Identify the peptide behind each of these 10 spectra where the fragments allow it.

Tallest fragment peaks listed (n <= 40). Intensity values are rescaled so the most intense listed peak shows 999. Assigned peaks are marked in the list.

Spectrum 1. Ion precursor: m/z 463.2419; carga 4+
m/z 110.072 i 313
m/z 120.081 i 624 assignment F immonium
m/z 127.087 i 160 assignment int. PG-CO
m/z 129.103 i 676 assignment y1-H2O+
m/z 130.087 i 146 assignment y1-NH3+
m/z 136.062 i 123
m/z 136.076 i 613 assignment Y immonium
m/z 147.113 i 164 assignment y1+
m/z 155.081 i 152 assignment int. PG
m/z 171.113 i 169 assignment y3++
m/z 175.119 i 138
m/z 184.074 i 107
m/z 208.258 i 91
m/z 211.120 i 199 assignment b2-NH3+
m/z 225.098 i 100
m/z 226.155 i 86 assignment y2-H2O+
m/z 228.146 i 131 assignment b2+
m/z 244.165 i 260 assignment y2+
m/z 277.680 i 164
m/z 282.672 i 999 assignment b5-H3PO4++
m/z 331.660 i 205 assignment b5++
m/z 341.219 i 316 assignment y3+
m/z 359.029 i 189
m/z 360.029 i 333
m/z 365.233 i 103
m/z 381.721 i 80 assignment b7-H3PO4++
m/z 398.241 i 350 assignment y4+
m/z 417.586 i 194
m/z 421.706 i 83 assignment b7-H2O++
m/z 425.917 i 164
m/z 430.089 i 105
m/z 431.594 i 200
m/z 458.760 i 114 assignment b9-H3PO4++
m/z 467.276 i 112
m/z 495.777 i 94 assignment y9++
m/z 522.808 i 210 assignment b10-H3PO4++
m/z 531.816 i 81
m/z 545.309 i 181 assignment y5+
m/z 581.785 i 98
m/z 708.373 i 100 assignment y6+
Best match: ARPRT[Phospho]PTPGKYFGPPK, probability 90%; alternatively ARPRTPT[Phospho]PGKYFGPPK, probability 5%
Localization is not certain.
Share of listed intensity explained: 70%

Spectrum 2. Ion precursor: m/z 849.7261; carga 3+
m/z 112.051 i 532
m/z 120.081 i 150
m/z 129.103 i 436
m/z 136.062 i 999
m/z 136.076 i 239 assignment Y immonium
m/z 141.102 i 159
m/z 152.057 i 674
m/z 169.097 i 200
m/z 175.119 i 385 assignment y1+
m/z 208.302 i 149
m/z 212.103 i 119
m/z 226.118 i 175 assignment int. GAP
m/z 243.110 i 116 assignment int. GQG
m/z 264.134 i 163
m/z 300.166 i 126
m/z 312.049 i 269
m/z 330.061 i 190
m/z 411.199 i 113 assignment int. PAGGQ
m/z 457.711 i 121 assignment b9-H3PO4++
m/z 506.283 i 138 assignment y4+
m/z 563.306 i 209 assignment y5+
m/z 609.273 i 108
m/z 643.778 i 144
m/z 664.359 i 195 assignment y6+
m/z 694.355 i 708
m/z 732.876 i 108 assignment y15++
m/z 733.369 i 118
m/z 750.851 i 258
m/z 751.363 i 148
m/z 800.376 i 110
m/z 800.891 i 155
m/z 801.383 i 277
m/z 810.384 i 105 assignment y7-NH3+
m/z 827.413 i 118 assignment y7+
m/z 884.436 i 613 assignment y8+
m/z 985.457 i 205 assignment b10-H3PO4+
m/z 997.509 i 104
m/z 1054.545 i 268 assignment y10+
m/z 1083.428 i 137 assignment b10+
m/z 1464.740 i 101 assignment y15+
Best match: SRT[Phospho]PM[Oxidation]TGQGAPAGGQGIGYTGPPHR, probability 50%; alternatively S[Phospho]RTPM[Oxidation]TGQGAPAGGQGIGYTGPPHR, probability 25%; alternatively SRTPM[Oxidation]T[Phospho]GQGAPAGGQGIGYTGPPHR, probability 15%
Localization is not certain.

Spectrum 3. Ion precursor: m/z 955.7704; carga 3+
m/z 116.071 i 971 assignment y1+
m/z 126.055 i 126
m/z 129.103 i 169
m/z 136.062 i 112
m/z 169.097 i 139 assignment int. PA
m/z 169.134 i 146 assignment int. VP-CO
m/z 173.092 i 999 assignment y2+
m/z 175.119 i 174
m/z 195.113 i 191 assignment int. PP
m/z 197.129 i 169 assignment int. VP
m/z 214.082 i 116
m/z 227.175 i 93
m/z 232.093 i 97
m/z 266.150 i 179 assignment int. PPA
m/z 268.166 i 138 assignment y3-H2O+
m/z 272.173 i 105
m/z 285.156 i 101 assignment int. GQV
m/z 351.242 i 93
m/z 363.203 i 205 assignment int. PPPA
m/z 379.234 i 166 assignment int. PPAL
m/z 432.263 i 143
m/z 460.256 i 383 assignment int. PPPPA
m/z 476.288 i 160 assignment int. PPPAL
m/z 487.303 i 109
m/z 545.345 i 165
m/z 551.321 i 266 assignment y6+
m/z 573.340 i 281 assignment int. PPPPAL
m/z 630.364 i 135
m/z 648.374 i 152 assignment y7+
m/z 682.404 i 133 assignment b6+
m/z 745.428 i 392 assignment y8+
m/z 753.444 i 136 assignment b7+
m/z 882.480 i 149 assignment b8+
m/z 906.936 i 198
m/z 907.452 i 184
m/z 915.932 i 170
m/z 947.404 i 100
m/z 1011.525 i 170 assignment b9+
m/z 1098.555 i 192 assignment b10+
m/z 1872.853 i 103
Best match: RIQGQVAEESPEDS[Phospho]GNDEVPPPPALGP, probability 85%; alternatively RIQGQVAEES[Phospho]PEDSGNDEVPPPPALGP, probability 5%
Localization is not certain.
Share of listed intensity explained: 71% | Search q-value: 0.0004

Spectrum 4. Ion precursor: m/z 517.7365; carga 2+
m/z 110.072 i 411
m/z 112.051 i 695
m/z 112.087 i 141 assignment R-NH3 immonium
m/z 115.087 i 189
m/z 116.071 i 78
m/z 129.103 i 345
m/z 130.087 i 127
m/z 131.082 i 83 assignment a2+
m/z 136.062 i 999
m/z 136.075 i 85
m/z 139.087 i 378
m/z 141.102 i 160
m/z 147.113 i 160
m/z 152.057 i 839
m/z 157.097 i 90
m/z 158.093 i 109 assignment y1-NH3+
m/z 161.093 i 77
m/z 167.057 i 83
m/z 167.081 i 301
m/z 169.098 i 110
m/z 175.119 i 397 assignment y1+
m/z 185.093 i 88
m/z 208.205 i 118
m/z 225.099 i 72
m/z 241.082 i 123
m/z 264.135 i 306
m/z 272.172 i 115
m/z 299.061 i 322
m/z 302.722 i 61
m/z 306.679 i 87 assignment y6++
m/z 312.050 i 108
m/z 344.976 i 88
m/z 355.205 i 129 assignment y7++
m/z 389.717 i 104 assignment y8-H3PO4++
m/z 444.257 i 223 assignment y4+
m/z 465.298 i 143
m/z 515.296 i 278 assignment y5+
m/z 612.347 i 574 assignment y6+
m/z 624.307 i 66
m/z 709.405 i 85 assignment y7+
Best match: SAS[Phospho]PPAPTAR, probability 95%; alternatively S[Phospho]ASPPAPTAR, probability 5%
Localization is not certain.
Share of listed intensity explained: 25% | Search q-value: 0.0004

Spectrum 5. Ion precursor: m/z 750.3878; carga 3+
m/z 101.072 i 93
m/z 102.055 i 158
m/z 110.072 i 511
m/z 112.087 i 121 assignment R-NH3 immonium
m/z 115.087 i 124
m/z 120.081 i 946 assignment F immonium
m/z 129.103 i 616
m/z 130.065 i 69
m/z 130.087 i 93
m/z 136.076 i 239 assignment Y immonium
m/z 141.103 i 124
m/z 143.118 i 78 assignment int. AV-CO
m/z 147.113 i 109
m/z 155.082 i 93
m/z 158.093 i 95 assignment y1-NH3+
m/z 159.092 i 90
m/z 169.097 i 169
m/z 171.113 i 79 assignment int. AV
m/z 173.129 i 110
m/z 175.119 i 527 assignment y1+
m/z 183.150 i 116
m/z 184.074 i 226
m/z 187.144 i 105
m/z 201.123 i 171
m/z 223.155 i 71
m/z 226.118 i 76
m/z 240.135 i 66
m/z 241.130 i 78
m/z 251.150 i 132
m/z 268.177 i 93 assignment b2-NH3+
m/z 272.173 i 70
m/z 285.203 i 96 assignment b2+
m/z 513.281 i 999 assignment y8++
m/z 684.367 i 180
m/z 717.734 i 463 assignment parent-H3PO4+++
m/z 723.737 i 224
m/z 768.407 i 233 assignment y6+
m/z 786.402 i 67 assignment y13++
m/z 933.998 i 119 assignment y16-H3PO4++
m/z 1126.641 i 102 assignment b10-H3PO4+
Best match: KRS[Phospho]LIAVFNDTRPYGYLR, probability 90%
Share of listed intensity explained: 52% | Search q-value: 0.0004

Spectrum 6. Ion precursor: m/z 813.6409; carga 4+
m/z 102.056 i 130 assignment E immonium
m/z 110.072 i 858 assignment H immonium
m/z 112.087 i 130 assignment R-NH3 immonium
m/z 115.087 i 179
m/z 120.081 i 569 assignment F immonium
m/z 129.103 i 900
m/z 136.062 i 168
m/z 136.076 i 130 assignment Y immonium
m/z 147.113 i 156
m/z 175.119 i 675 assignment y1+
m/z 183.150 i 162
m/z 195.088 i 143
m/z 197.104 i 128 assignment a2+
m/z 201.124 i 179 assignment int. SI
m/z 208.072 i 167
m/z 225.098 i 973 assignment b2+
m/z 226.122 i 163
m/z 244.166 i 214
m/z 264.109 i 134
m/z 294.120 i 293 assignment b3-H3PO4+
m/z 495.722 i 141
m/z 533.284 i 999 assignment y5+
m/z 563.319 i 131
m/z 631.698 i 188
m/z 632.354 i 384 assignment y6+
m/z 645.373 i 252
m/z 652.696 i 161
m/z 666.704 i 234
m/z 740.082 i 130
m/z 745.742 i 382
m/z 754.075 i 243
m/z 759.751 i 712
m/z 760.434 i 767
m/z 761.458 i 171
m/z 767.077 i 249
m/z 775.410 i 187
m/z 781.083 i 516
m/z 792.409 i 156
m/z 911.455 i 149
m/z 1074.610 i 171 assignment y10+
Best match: SHS[Phospho]FSYPRPEPENEVLDINSIKVPGGFR, probability 55%; alternatively SHSFS[Phospho]YPRPEPENEVLDINSIKVPGGFR, probability 15%; alternatively SHSFSY[Phospho]PRPEPENEVLDINSIKVPGGFR, probability 15%
Localization is not certain.

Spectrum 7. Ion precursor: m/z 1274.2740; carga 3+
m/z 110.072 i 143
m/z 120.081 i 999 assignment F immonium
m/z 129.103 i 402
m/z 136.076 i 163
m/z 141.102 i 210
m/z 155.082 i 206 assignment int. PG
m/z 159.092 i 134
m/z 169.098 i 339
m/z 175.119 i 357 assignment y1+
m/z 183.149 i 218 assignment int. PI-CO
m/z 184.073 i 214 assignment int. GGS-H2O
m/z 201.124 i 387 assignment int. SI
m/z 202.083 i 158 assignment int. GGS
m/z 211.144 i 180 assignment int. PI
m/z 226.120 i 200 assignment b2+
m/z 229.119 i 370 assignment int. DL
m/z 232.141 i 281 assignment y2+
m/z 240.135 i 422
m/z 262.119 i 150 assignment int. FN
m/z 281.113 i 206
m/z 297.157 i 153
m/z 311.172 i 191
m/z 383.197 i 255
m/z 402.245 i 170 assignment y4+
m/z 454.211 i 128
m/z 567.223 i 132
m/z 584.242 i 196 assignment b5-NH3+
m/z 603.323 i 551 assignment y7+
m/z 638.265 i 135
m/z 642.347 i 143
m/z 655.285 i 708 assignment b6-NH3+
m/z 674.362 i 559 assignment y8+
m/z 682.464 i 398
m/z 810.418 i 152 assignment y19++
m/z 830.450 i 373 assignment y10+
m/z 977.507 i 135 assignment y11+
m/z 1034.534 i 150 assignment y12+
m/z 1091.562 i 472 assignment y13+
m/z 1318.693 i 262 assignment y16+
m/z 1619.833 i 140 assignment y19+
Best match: QPFNNAFGTSIFS[Phospho]PIGDLQSPGFGGLGGFGVAGGSGLGR, probability 40%; alternatively QPFNNAFGTS[Phospho]IFSPIGDLQSPGFGGLGGFGVAGGSGLGR, probability 25%; alternatively QPFNNAFGT[Phospho]SIFSPIGDLQSPGFGGLGGFGVAGGSGLGR, probability 15%; alternatively QPFNNAFGTSIFSPIGDLQS[Phospho]PGFGGLGGFGVAGGSGLGR, probability 10%
Localization is not certain.

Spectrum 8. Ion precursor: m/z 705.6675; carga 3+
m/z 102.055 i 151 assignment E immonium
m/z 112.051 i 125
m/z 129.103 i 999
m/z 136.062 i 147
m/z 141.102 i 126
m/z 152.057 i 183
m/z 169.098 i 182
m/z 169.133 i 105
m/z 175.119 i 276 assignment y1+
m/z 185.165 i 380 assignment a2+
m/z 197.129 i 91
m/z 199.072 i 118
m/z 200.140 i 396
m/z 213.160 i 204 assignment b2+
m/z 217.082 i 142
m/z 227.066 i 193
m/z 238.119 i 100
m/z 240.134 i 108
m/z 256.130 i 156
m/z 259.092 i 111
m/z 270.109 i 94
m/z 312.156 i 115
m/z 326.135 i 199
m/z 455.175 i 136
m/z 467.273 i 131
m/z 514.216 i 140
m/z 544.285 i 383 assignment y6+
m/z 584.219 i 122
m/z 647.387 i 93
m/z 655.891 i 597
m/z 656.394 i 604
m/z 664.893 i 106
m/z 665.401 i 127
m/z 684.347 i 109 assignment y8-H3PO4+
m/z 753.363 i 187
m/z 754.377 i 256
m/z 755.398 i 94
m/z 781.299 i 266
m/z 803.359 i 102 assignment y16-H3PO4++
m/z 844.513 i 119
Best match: VIAKPVDSVEKS[Phospho]AS[Phospho]PAGSGR, probability 65%; alternatively VIAKPVDS[Phospho]VEKSAS[Phospho]PAGSGR, probability 20%
Localization is not certain.

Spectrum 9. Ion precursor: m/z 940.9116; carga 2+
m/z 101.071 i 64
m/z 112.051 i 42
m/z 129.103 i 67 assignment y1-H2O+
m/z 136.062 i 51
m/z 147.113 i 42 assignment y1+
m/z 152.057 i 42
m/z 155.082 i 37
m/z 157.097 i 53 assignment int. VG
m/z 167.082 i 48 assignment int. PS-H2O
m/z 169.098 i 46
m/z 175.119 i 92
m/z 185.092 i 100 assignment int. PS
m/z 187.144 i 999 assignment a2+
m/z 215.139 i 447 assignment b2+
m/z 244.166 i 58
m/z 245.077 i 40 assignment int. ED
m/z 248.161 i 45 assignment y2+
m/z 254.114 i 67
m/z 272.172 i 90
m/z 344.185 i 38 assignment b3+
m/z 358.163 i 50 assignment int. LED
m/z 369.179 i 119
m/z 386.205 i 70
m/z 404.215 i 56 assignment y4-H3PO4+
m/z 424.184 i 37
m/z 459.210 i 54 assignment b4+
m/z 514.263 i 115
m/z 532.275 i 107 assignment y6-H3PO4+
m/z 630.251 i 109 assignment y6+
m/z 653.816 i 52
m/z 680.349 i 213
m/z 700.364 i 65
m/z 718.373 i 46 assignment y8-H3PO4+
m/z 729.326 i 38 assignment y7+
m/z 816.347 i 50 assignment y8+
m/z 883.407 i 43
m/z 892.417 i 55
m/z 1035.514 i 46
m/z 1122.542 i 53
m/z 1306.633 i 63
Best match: TLEDPSSSTFSVGASS[Phospho]TK, probability 50%; alternatively TLEDPSSSTFSVGAS[Phospho]STK, probability 45%
Localization is not certain.

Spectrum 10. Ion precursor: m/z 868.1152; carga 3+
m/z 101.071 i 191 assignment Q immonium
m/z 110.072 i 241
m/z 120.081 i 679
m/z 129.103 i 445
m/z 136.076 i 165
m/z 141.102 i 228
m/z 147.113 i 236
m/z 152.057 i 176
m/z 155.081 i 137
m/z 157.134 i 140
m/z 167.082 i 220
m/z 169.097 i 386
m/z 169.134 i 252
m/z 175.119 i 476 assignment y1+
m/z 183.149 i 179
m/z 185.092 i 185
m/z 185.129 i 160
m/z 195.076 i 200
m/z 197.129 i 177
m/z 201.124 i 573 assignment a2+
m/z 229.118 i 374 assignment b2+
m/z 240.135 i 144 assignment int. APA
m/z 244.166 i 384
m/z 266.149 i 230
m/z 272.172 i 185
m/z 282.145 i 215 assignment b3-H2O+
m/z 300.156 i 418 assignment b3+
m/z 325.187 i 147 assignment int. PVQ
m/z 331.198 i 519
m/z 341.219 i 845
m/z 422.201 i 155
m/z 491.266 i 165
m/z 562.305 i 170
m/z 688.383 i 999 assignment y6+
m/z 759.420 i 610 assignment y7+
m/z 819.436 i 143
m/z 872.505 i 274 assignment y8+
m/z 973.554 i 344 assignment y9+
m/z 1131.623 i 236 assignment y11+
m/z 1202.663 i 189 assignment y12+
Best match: EVALAGLSAPS[Phospho]PVQASATLAPAMTLR, probability 65%; alternatively EVALAGLS[Phospho]APSPVQASATLAPAMTLR, probability 20%
Localization is not certain.

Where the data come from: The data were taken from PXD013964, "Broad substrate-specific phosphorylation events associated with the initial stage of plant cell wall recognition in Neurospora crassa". The sample was obtained from Neurospora crassa. Peptides were produced with trypsin as the protease. What were the spectra measured on? Q Exactive.